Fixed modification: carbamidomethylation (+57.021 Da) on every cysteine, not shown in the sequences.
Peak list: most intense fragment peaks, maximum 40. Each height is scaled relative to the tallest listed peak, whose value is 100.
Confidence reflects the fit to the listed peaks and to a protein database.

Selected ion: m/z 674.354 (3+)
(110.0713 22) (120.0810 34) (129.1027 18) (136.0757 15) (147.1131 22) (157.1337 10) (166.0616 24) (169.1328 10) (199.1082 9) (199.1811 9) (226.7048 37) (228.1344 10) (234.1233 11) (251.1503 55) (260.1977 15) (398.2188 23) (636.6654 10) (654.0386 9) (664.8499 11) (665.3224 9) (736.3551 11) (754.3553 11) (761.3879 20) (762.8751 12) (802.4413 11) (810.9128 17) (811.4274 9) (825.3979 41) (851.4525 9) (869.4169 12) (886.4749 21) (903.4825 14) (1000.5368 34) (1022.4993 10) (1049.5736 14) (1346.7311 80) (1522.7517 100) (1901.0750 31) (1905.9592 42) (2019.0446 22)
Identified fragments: 802.4413 y7; 903.4825 y8; 1000.5368 y9; 754.3553 b7; 825.3979 b8; 886.4749 y8-NH3; 736.3551 b7-H2O; 110.0713 imm. H
Proposed sequence: [+42.0106]-MHSLATAAPVPTTLAQVDR
Confidence: fairly confident, 90%
Modifications: acetylation on the N-terminus
Calculated mass: 2020.0412 Da
Bonds covered: 5 of 18
Source protein: CCR4-NOT transcription complex subunit 9 (CNOT9, Q92600)
Location: 1-19
Taxon: Homo sapiens
Observed mass: 2020.040 Da
Order not shown by the fragments: M1-A7, P9-V10, T13-R19

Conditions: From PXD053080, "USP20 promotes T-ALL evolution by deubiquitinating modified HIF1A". Biological source: Homo sapiens. Protein digestion was performed with trypsin. Data acquired on Orbitrap Exploris 480. These are deconvoluted peaks, so an ion of higher charge, the precursor included, can appear at its 1+ m/z.